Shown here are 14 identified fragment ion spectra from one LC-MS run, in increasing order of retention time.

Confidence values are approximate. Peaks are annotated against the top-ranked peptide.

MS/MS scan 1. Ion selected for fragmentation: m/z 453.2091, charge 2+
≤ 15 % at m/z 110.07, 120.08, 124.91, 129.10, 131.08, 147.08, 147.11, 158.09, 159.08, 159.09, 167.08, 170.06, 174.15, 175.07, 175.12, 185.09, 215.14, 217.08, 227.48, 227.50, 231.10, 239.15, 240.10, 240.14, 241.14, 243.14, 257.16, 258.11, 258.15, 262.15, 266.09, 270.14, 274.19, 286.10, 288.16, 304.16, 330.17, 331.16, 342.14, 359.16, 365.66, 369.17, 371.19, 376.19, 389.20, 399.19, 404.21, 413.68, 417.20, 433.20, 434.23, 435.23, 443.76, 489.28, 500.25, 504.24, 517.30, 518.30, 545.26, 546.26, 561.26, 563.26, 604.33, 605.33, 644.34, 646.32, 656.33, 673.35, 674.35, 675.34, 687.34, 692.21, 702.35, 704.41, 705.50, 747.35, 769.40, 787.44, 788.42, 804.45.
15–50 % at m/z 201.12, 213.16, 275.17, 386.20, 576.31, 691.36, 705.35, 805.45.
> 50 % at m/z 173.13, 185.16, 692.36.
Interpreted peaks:
* 561.26 = y5+
* 159.09 = imm W
* 175.12 = y1+
* 747.35 = y6+
* 365.66 = y6-NH3++
* 304.16 = y2+
* 159.08 = b2+
* 131.08 = a2+
* 433.20 = y3+
* 158.09 = y1-NH3+
* 504.24 = y4+
Call: GTWGAEER, 90%
Mods: none
Error: -0.3 ppm
Intensity explained: 8%
Another precursor seems to contribute: VISSIEQK/2 at m/z 452.26, with y1+ 147.11, b2+ 213.16, y2+ 275.17, y3+ 404.21, y4+ 517.30, y5+ 604.33, y6+ 691.36, y7+ 804.45

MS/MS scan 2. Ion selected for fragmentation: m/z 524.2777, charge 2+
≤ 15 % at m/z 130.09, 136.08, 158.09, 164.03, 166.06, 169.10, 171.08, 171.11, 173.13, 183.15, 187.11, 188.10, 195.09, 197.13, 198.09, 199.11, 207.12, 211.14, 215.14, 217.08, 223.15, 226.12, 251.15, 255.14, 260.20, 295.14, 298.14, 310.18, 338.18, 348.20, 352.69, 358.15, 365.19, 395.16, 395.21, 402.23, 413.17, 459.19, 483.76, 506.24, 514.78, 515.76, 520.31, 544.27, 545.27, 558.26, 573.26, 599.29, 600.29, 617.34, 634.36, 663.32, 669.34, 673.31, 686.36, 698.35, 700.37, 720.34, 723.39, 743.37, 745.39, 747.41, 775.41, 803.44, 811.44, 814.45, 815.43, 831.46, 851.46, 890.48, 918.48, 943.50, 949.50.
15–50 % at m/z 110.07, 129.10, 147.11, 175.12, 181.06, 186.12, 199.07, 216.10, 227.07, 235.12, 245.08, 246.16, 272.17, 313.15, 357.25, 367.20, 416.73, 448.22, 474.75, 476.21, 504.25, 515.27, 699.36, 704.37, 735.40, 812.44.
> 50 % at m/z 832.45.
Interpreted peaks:
* 832.45 = y7+
* 216.10 = b2+
* 357.25 = y3+
* 147.11 = y1+
* 199.07 = b2-NH3+
* 416.73 = y7++
* 735.40 = y6+
* 129.10 = y1-H2O+
* 313.15 = b3+
* 476.21 = int(PTNY)
* 515.27 = parent-H2O++
* 520.31 = y4+
* 634.36 = y5+
* 515.76 = parent-NH3++
* 573.26 = int(PTNYP)
* 130.09 = y1-NH3+
* 686.36 = int(PTNYPI)
* 188.10 = a2+
* 814.45 = y7-H2O+
* 815.43 = y7-NH3+
* 136.08 = imm Y
* 295.14 = b3-H2O+
* 943.50 = y8-NH3+
* 260.20 = y2+
* 198.09 = b2-H2O+
Call: SQPTNYPIK, 99%
Mods: none
Error: +1.1 ppm
Intensity explained: 37%

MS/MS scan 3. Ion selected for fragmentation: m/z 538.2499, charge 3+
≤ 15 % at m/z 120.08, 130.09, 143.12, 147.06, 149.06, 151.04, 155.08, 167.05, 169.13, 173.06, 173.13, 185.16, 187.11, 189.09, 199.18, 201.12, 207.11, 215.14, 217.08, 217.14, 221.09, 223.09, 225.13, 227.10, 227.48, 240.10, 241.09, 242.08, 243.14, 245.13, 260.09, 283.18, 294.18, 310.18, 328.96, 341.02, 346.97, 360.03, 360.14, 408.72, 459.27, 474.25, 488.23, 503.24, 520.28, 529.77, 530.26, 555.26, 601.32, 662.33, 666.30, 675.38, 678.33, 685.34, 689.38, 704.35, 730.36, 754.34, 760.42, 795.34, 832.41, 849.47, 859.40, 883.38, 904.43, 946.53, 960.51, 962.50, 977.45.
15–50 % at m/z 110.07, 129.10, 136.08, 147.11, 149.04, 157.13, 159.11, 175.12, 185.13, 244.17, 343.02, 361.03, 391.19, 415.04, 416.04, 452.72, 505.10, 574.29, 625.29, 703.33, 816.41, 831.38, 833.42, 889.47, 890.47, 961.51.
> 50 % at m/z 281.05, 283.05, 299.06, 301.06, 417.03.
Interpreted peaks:
* 175.12 = y1+
* 391.19 = y3+
* 625.29 = y5+
* 120.08 = imm F
* 601.32 = b5+
* 754.34 = y6+
* 488.23 = b4+
* 730.36 = b6+
* 859.40 = b7+
* 883.38 = y7+
Call: KTEELEEESFSER, 90%
Mods: none
Error: +0.9 ppm
Intensity explained: 11%

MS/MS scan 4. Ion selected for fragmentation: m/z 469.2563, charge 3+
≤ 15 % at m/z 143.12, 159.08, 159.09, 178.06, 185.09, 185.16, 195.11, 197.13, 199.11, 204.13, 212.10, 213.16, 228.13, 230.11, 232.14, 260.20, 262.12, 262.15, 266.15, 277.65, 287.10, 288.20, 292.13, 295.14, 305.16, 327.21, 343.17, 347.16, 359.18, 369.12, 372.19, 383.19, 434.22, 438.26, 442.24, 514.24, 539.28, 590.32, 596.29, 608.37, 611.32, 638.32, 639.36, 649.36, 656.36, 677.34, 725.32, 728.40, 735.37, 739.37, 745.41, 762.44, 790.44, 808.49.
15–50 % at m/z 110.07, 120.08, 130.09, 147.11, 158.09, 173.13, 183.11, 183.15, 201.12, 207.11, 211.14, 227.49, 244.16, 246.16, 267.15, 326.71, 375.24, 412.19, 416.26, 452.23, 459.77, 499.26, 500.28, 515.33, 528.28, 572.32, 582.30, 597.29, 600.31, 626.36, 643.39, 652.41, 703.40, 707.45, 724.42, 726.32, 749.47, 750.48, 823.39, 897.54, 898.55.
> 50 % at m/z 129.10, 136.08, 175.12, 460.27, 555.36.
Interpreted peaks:
* 175.12 = y1+
* 136.08 = imm Y
* 515.33 = y4+
* 643.39 = y5+
* 600.31 = b6+
* 626.36 = y5-NH3+
* 582.30 = b6-H2O+
* 416.26 = y3+
* 499.26 = b5+
* 572.32 = a6+
* 158.09 = y1-NH3+
* 288.20 = y2+
* 442.24 = b4+
Call: RGEVGTYQVQLR, 99%
Mods: none
Error: -0.2 ppm
Intensity explained: 23%

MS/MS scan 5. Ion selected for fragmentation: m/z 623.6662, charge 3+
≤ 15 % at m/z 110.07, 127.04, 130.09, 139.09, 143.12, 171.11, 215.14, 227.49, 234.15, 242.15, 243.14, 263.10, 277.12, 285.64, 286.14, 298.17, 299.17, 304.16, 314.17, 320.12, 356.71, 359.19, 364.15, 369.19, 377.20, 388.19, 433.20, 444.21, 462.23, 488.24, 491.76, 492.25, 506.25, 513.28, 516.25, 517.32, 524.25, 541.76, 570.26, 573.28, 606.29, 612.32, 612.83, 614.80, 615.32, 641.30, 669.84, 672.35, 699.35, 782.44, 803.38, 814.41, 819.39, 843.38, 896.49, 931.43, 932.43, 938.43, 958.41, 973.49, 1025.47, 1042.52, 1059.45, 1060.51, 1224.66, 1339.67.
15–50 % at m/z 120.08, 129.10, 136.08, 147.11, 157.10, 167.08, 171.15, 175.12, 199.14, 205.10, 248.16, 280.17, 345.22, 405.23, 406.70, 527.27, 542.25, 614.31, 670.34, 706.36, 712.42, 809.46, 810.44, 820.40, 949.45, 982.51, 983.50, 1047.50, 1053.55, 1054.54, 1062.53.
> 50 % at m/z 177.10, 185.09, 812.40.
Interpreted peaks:
* 712.42 = y7+
* 810.44 = b8+
* 405.23 = y8++
* 809.46 = y8+
* 175.12 = y1+
* 345.22 = y3+
* 136.08 = imm Y
* 614.31 = b6+
* 814.41 = y16++
* 896.49 = y9+
* 1060.51 = b10+
* 356.71 = y7++
* 973.49 = b9+
* 242.15 = int(AAV)
* 782.44 = a8+
* 1042.52 = b10-H2O+
Call: KLEEGGPVYSPPAQAAVR, 90%
Mods: none
Error: -1.3 ppm
Intensity explained: 21%

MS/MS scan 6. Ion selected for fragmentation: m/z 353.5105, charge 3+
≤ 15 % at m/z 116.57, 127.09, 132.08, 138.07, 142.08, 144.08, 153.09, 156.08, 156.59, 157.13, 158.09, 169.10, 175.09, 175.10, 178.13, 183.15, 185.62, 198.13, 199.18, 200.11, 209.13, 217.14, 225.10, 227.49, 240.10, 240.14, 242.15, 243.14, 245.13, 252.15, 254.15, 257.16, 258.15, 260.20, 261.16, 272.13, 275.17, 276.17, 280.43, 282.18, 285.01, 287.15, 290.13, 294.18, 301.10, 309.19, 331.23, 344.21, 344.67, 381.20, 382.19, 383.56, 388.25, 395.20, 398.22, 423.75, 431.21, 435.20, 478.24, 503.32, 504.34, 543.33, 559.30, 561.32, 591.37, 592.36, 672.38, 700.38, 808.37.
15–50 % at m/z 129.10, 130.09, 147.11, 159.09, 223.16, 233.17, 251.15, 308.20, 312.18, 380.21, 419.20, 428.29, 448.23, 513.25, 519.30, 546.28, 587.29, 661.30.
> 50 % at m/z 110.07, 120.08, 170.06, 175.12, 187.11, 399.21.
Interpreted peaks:
* 120.08 = imm F
* 110.07 = imm H
* 175.12 = y1+
* 399.21 = y3+
* 251.15 = b2+
* 223.16 = a2+
* 513.25 = b4+
* 312.18 = y2+
* 546.28 = y4+
* 661.30 = y5+
* 380.21 = b3-H2O+
* 398.22 = b3+
* 381.20 = y3-H2O+
* 200.11 = y3++
* 156.59 = y2++
* 808.37 = y6+
* 158.09 = y1-NH3+
* 261.16 = int(LF)
Call: HLFDFSHR, 99%
Mods: none
Error: +0.3 ppm
Intensity explained: 42%

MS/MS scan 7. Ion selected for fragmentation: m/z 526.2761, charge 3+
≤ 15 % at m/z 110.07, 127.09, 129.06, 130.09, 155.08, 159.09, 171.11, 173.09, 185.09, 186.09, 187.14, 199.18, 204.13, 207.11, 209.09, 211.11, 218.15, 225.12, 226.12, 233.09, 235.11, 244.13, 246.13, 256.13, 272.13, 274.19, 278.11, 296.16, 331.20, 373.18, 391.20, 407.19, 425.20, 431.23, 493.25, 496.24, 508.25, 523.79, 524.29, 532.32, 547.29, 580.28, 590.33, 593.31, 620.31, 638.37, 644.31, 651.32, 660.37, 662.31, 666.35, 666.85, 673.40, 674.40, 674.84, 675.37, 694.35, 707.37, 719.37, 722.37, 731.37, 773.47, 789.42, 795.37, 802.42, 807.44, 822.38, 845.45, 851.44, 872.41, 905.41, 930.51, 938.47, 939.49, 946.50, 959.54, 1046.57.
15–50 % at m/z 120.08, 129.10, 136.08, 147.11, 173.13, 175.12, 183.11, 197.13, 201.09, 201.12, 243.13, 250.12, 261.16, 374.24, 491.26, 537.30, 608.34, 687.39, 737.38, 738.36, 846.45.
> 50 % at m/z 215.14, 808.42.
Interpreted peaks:
* 201.12 = a2+
* 129.10 = y1-H2O+
* 687.39 = y6+
* 147.11 = y1+
* 491.26 = y4+
* 136.08 = imm Y
* 218.15 = y2+
* 802.42 = y7+
* 674.84 = y12++
* 211.11 = b2-H2O+
* 872.41 = b8-H2O+
* 930.51 = y8+
* 130.09 = y1-NH3+
* 590.33 = y5+
* 547.29 = y9++
* 431.23 = y11+++
Call: EVGPTYKDPVC(cam)LAK, 90%
Mods: carbamidomethylation on C11
Error: +6.2 ppm
Intensity explained: 18%
Another precursor seems to contribute: EIAEAYLGGK/2 at m/z 525.78, with y2+ 204.13, b2+ 243.13, y3+ 261.16, y4+ 374.24, y5+ 537.30, y6+ 608.34, y7+ 737.38, y8+ 808.42

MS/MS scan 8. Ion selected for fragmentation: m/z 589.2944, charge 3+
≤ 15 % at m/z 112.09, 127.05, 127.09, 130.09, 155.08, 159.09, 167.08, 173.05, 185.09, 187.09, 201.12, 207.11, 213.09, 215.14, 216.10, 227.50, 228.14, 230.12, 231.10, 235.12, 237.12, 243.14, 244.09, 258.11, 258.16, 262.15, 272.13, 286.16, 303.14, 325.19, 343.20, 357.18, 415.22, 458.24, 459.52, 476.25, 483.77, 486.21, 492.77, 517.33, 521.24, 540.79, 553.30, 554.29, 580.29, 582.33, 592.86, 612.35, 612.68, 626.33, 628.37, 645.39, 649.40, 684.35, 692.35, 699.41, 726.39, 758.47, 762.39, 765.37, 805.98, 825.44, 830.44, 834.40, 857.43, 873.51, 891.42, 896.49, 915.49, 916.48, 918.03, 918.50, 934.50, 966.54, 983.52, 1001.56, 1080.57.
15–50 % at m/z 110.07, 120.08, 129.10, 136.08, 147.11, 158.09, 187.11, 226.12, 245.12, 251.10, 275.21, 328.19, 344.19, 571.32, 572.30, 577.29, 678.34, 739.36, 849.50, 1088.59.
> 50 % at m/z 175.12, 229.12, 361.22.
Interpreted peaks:
* 136.08 = imm Y
* 147.11 = y1+
* 129.10 = y1-H2O+
* 1088.59 = y9+
* 275.21 = y2+
* 739.36 = y12-NH3++
* 873.51 = y7+
* 758.47 = y6+
* 645.39 = y5+
* 628.37 = y5-NH3+
* 173.05 = b2+
* 1001.56 = y8+
* 517.33 = y4+
* 626.33 = y10++
* 272.13 = b3+
* 130.09 = y1-NH3+
* 492.77 = y8-NH3++
Call: GDVQDYSQDLQEIKK, 90%
Mods: none
Error: +4.7 ppm
Intensity explained: 16%

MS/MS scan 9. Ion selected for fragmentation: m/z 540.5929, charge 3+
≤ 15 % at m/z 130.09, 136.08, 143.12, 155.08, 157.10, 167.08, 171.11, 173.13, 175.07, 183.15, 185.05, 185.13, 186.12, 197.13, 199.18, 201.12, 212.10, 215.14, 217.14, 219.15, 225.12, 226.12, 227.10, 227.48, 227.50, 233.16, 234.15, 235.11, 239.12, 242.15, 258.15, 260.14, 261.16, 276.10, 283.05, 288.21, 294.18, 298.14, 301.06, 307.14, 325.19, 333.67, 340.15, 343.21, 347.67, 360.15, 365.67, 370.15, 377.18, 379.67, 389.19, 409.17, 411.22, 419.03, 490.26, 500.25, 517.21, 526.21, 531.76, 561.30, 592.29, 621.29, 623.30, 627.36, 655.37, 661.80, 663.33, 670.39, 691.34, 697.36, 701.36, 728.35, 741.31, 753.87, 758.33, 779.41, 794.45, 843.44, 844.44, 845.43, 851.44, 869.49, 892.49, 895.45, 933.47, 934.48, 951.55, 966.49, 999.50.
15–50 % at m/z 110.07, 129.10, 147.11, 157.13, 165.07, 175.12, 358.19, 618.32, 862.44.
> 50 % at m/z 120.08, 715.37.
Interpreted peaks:
* 715.37 = y7+
* 120.08 = imm F
* 110.07 = imm H
* 175.12 = y1+
* 618.32 = y6+
* 862.44 = y8+
* 358.19 = y7++
* 157.13 = int(AI-CO)
* 185.13 = int(AI)
* 276.10 = b2+
* 201.12 = int(IS)
* 999.50 = y9+
* 844.44 = y8-H2O+
* 561.30 = y5+
* 242.15 = int(QI)
* 377.18 = y3+
* 389.19 = b3+
* 173.13 = int(IS-CO)
* 500.25 = y9++
* 490.26 = y4+
* 155.08 = int(PG)
* 212.10 = b2-CH4SO+
* 758.33 = b6+
* 697.36 = y7-H2O+
* 360.15 = y3-NH3+
* 845.43 = y8-NH3+
* 379.67 = b6++
* 325.19 = b3-CH4SO+
* 728.35 = y13-NH3++
* 741.31 = b6-NH3+
Call: M(ox)QIMTHFPGAISDR, 98%
Mods: oxidation on M1
Error: -1.7 ppm
Intensity explained: 48%

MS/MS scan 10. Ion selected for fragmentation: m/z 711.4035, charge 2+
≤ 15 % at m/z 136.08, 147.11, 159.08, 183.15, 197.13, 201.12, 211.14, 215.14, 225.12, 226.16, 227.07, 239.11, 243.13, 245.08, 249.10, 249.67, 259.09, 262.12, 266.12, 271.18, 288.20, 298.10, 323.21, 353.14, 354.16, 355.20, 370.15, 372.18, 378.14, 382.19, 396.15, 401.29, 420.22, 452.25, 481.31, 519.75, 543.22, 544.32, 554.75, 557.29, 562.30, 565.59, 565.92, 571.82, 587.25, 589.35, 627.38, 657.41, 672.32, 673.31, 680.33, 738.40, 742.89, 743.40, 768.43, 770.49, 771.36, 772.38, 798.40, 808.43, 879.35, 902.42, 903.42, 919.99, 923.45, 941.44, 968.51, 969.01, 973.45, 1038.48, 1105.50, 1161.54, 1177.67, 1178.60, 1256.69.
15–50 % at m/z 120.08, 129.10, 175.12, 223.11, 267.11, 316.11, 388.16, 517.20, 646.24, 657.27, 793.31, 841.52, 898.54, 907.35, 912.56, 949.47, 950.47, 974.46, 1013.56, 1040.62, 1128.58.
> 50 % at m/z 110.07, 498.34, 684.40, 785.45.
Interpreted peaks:
* 110.07 = imm H
* 175.12 = y1+
* 912.56 = y9+
* 1040.62 = y10+
* 841.52 = y8+
* 589.35 = y11++
* 382.19 = b3+
* 770.49 = y7+
* 271.18 = y2-NH3+
* 657.41 = y6+
* 544.32 = y5+
* 288.20 = y2+
* 1177.67 = y11+
Call: LMHQAALLGQALR, 99%
Mods: none
Error: -3.4 ppm
Intensity explained: 18%
Another precursor seems to contribute: SYHEEFNPPKEPMKDDITGEPLIR/4 at m/z 711.35, with b3+ 388.16, y3+ 401.29, y4+ 498.34, b4+ 517.20, y5+ 627.38, y6+ 684.40, y7+ 785.45, b6+ 793.31, y8+ 898.54, b7+ 907.35, y9+ 1013.56, y10+ 1128.58, y11+ 1256.69

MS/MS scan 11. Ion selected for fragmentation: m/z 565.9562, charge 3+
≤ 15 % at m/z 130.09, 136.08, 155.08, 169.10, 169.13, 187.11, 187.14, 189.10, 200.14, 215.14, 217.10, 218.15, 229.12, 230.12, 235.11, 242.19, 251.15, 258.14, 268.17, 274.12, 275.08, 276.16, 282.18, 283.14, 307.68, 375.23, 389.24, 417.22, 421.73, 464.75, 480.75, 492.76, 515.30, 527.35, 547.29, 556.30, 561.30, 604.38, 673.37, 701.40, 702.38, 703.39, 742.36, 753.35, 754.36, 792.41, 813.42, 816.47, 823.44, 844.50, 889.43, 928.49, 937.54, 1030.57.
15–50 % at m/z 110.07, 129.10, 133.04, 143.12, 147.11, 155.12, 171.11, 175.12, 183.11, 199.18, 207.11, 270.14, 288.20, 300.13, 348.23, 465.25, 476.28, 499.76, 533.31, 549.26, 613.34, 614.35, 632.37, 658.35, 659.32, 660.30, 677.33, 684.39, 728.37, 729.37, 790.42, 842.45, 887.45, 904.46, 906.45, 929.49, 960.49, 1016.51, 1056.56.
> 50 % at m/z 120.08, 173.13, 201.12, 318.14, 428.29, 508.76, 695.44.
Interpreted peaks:
* 120.08 = imm F
* 129.10 = y1-H2O+
* 677.33 = y5+
* 147.11 = y1+
* 632.37 = b6+
* 660.30 = y5-NH3+
* 904.46 = y7+
* 133.04 = imm C(cam)
* 549.26 = y4+
* 533.31 = b5+
* 906.45 = b8+
* 659.32 = y5-H2O+
* 790.42 = y6+
* 258.14 = y2-H2O+
* 130.09 = y1-NH3+
* 792.41 = b7+
* 604.38 = a6+
* 276.16 = y2+
* 889.43 = b8-NH3+
* 515.30 = b5-H2O+
* 389.24 = y3+
* 242.19 = b2+
Call: KLFGSVC(cam)NIQC(cam)LEK, 99%
Mods: carbamidomethylation on C7 and carbamidomethylation on C11
Error: -1.0 ppm
Intensity explained: 23%

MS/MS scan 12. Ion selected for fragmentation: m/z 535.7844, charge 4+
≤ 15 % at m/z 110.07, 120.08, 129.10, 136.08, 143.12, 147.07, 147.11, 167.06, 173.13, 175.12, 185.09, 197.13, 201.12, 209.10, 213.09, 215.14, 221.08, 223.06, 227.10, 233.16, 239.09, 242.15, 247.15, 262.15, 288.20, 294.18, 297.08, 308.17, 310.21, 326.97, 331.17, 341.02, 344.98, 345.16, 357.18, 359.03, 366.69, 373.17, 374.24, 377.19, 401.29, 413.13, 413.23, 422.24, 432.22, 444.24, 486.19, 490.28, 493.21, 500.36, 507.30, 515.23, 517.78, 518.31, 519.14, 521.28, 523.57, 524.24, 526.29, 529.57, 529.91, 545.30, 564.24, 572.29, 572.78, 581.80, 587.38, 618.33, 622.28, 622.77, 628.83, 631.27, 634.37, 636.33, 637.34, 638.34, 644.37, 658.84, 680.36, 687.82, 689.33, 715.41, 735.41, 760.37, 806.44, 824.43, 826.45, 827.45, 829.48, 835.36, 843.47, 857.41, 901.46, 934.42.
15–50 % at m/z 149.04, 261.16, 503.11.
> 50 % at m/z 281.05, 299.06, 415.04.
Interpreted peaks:
* 294.18 = y2+
* 120.08 = imm F
* 636.33 = y6+
* 110.07 = imm H
* 209.10 = b2+
* 129.10 = y1-H2O+
* 147.11 = y1+
* 581.80 = b11++
* 517.78 = b10++
* 247.15 = b5++
* 735.41 = y7+
* 824.43 = y16++
* 658.84 = b13-H2O++
* 618.33 = y6-H2O+
* 422.24 = y4+
* 444.24 = b9++
* 806.44 = y8+
* 308.17 = b3+
Call: AHVGKPAPEFQATAVVDGAFK, 90%
Mods: none
Error: -1.3 ppm
Intensity explained: 10%

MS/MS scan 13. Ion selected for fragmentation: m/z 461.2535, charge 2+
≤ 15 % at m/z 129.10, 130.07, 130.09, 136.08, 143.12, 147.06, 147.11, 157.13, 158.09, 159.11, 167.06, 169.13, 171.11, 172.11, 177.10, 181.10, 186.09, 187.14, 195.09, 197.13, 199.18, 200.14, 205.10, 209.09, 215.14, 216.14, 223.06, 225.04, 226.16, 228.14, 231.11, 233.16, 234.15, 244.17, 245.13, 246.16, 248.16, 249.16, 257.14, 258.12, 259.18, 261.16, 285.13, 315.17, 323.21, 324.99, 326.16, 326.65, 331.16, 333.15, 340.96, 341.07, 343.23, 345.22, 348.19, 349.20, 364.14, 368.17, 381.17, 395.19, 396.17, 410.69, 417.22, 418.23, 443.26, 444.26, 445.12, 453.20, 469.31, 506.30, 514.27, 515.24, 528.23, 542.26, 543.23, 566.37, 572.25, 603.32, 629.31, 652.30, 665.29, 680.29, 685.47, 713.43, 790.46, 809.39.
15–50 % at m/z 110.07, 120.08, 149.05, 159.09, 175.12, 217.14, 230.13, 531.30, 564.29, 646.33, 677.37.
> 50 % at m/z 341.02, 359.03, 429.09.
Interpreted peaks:
* 120.08 = imm F
* 217.14 = a2+
* 564.29 = y6+
* 677.37 = y7+
* 175.12 = y1+
* 245.13 = b2+
* 417.22 = y5+
* 158.09 = y1-NH3+
* 790.46 = y8+
Call: MLLFGGAGR, 90%
Mods: none
Error: +2.4 ppm
Intensity explained: 14%

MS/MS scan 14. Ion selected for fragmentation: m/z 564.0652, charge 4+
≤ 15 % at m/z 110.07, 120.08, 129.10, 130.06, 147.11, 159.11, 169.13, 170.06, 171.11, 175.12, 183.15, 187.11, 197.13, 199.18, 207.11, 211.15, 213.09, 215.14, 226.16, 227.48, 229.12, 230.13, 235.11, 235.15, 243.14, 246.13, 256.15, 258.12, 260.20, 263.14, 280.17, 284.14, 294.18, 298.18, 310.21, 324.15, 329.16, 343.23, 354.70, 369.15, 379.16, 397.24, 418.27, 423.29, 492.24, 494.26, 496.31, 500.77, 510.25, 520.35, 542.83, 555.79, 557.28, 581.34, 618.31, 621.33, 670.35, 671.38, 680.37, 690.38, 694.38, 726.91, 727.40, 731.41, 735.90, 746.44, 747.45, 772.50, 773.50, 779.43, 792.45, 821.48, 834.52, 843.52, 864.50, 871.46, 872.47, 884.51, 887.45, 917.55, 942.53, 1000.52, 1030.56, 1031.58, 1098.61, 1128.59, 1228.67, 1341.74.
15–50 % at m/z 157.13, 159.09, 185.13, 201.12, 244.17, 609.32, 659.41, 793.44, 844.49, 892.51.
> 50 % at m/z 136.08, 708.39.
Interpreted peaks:
* 244.17 = y2+
* 159.09 = imm W
* 201.12 = a2+
* 735.90 = y13++
* 229.12 = b2+
* 671.38 = y12++
* 147.11 = y1+
* 792.45 = y14++
* 834.52 = y7+
* 129.10 = y1-H2O+
* 557.28 = b5+
* 727.40 = y13-NH3++
* 542.83 = y9++
* 110.07 = imm H
* 884.51 = y16++
* 670.35 = b6+
* 726.91 = y13-H2O++
* 343.23 = y3+
* 1341.74 = y12+
Call: VEWAALLEAADHLHLIQVPK, 99%
Mods: none
Error: -0.0 ppm
Intensity explained: 19%

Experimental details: The sample is from Bos taurus. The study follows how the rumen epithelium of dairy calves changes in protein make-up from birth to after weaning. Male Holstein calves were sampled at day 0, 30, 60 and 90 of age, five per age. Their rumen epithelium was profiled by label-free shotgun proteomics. Conditions of this sample: strain: Holstein; material: rumen epithelium. Protease for the digest: trypsin. How were the spectra acquired? On Q Exactive HF, using HCD.